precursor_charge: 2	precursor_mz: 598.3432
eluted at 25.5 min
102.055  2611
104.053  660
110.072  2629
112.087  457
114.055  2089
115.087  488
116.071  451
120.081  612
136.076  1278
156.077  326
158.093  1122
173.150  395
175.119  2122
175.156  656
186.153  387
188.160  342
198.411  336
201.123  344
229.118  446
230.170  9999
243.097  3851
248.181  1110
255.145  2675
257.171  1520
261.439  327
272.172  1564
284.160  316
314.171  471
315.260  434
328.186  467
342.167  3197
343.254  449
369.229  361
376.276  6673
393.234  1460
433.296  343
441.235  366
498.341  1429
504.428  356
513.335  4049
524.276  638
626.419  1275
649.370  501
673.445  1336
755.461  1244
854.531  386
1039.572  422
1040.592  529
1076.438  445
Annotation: 376.276: y1 +K[TMT6plex], 513.335: y2 +H, 626.419: y3 +L, 755.461: y4 +E, 854.531: y5 +V, 114.055: b1 +[Acetyl]-A, 243.097: b2 +E, 342.167: b3 +V, 441.235: b4 +V, 369.229: y4-H2O²⁺, 314.171: a3, 201.123: int EV-CO, 229.118: int EV, 328.186: int EVV, 102.055: imm. E, 110.072: imm. H, 230.170: intact tag
Leading candidate: [Acetyl]-AEVVELHK[TMT6plex]
How sure: 99%
Other candidates: n/a
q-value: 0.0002
Source protein: SAP domain-containing ribonucleoprotein isoform X1 (sarnp, A0AC58GQG8)
Location: 57-64
Protein's organism: Danio rerio
Measured neutral mass: 1194.672 Da

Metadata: organism=Danio rerio. The sample: material: testis; time: 21 days exposure. Proteins were digested with trypsin. For these measurements the instrument was Q Exactive.